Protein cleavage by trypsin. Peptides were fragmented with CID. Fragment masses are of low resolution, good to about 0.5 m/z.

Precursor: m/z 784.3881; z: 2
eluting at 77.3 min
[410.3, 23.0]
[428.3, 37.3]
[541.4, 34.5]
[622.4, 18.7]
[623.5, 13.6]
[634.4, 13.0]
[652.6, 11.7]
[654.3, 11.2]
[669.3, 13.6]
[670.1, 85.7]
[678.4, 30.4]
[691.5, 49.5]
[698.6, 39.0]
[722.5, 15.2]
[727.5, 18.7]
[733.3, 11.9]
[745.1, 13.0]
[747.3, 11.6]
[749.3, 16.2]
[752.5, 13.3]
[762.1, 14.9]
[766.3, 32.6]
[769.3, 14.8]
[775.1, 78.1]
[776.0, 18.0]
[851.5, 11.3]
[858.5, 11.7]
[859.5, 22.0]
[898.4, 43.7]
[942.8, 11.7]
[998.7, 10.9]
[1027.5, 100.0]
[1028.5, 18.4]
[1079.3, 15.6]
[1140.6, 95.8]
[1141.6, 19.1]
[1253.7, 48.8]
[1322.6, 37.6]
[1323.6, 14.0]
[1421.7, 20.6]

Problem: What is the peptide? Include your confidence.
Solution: ADKLIEDYMQDVK
Match confidence: firm

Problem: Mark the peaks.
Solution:
b4-18 410.3
b4 428.3
b5 541.4
y11^2 691.5
precursor-18^2 775.1
y7 898.4
y8 1027.5
y8 isotope 1028.5
y9 1140.6
y9 isotope 1141.6
y10 1253.7
b11 1322.6
b11 isotope 1323.6
b12 1421.7

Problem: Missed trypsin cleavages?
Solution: The chain stayed uncut after K3, which makes 1.

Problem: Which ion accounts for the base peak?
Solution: m/z 1027.5 is identified as y8, representing the last 8 residues (EDYMQDVK), charge 1+.

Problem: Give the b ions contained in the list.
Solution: b4, b5, b11 and b12.